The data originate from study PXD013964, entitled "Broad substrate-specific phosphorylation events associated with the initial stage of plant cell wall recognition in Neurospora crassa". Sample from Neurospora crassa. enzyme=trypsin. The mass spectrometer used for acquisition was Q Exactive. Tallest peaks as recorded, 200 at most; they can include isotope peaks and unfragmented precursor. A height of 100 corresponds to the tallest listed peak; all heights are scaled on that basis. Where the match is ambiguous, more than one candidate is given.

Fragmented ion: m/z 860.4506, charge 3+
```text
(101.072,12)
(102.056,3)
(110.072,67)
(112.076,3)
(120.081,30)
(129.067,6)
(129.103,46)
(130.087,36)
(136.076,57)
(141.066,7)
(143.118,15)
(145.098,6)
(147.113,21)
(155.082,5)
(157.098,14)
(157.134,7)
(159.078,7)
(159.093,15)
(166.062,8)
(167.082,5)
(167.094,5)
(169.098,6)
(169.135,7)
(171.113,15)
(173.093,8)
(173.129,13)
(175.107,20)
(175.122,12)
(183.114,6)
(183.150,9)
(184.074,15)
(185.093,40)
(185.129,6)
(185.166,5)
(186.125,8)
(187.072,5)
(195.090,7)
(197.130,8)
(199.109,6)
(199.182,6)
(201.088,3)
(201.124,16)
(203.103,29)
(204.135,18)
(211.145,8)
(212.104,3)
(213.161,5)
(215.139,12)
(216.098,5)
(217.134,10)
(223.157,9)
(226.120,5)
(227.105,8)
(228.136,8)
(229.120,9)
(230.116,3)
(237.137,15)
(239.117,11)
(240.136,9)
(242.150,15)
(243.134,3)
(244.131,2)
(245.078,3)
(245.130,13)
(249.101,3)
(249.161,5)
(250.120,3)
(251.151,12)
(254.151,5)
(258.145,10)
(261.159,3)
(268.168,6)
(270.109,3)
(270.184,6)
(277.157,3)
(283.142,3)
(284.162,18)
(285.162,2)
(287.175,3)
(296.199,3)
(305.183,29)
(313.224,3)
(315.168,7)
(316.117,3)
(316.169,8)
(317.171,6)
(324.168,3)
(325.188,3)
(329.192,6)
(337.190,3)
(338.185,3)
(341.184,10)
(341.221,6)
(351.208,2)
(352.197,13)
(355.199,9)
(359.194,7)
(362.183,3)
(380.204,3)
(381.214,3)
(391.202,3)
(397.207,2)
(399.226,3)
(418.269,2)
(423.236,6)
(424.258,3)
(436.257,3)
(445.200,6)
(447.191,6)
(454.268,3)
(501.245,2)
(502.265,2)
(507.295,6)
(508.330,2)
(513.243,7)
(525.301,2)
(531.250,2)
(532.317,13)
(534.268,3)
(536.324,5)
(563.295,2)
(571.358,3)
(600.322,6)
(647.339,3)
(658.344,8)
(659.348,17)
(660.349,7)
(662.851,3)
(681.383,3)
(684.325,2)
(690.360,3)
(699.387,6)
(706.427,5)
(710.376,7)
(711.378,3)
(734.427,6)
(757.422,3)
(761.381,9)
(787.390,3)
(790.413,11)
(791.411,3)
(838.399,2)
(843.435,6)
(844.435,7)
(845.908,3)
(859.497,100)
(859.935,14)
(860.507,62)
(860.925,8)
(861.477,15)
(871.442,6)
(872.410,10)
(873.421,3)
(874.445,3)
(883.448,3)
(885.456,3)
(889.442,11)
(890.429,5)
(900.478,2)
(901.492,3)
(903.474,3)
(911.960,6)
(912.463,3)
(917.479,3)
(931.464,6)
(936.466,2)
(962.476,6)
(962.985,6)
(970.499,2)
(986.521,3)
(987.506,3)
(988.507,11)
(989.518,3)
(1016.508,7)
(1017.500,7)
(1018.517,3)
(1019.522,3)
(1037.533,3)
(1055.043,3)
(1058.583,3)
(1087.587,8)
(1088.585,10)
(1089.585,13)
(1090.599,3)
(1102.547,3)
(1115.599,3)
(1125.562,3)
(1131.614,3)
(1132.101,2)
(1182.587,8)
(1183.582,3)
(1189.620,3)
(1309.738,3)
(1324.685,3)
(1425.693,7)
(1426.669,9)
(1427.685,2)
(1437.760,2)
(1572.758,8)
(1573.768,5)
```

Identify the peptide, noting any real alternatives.
* TTVGLALTHLFGWGHVQNDNITGK [0.99]

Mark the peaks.
110.07 immonium H, 129.10 y1-H2O, 185.09 b2-H2O, 130.09 y1-NH3, 120.08 immonium F, 305.18 y3, 203.10 b2, 147.11 y1, 175.11 a2, 204.14 y2, 284.16 b3-H2O, 201.12 y4-NH3++, 242.15 internal-GLA, 237.14 internal-HV, 159.09 immonium W, 143.12 internal-GL-CO, 171.11 internal-GL, 157.10 internal-VG, 352.20 internal-LTH, 532.32 y5, 251.15 internal-HL, 215.14 internal-LT, 101.07 immonium Q, 889.44 y8, 988.51 y9, 239.12 internal-TH, 341.18 b4-H2O, 872.41 y8-NH3, 258.15 y5-NH3++, 761.38 y7, 223.16 internal-HL-CO, 1572.76 y14, 197.13 internal-LT-H2O, 1182.59 y11, 228.14 internal-VQ, 186.13 y2-H2O, 359.19 b4, 159.08 internal-TG, 1425.69 y13, 141.07 internal-TG-H2O, 195.09 internal-GH, 157.13 internal-LA-CO, 315.17 y6-H2O++, 185.13 internal-LA, 843.44 y15++, 341.22 internal-VGLA, 962.48 y17++, 699.39 b13++, 911.96 y16++, 270.18 internal-VGL, 423.24 internal-ALTH, 962.99 y17++ isotope, 1573.77 y14 isotope, 167.09 internal-GH-CO, 873.42 y8-NH3 isotope, 989.52 y9 isotope, 324.17 y6++, 454.27 b5-H2O, 1183.58 y11 isotope, 261.16 internal-LF, 1125.56 y10, 912.46 y16++ isotope, 647.34 y6, 287.18 y3-H2O, 418.27 y4, 525.30 b6-H2O, 970.50 y9-H2O, 563.30 y10++

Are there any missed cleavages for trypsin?
None present.

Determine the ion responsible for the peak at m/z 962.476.
Peak at m/z 962.476, assigned y17++: the last 17 residues (THLFGWGHVQNDNITGK), charge 2+.